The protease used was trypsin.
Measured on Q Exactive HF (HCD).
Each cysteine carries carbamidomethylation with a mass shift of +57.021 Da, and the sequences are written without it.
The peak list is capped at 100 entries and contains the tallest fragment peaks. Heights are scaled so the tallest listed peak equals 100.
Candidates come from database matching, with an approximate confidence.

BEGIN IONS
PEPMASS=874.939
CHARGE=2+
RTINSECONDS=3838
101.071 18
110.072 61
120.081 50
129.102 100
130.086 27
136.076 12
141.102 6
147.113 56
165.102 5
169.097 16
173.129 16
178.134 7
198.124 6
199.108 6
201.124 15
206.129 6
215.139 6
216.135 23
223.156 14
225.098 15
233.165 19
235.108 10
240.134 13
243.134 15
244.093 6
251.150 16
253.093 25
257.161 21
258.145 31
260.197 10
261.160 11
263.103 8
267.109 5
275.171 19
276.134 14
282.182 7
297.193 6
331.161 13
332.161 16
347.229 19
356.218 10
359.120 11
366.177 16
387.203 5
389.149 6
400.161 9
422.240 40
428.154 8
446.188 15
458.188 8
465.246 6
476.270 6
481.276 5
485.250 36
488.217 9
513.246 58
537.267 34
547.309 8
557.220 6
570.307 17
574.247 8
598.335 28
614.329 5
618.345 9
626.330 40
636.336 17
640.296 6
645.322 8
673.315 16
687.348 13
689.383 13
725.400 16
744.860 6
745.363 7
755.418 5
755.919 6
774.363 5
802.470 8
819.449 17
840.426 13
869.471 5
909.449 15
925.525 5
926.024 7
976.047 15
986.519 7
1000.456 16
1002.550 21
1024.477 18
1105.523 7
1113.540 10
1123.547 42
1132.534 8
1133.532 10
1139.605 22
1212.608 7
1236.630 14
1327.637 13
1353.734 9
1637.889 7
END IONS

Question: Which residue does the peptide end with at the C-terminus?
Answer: Lysine, K.

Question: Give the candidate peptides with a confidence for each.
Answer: LFDHIVDCIVDFQK
Conf.: near certain

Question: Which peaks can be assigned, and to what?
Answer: Imm-Q (101.071) | Imm-H (110.072) | Imm-F (120.081) | y1-H2O (129.102) | y1-NH3 (130.086) | y1 (147.113) | internal HI-CO (223.156) | internal DH-CO (225.098) | a2 (233.165) | internal FD-CO (235.108) | internal HI (251.150) | internal DH (253.093) | y2-H2O (257.161) | y2-NH3 (258.145) | b2 (261.160) | internal FD (263.103) | y2 (275.171) | internal FQ (276.134) | internal DHI (366.177) | internal DCI (389.149) | internal FDH (400.161) | y3 (422.240) | internal DHIV (465.246) | a4 (485.250) | internal IVDC (488.217) | b4 (513.246) | y4 (537.267) | a5 (598.335) | b5 (626.330) | y5 (636.336) | y11 2+ (687.348) | b6 (725.400) | y12 2+ (744.860) | y12 2+ 13C (745.363) | b7 (840.426) | y7 (909.449) | b8 (1000.456) | y8 (1024.477) | b9 (1113.540) | y9 (1123.547) | b10 (1212.608) | y10 (1236.630) | b11 (1327.637)
Likely co-fragmented peptide: SKDDQVTVIGAGVTLHEALAAAESLK (3+, m/z 875.14): b2 (216.135) | y2 (260.197) | b3 (331.161) | y3 (347.229) | b4 (446.188) | y4 (476.270) | y5 (547.309) | b5 (574.247) | y6 (618.345) | b6 (673.315) | y7 (689.383) | b7 (774.363) | y8 (802.470) | b9 (986.519) | y10 (1002.550) | y11 (1139.605) | y13 (1353.734) | y17 (1637.889)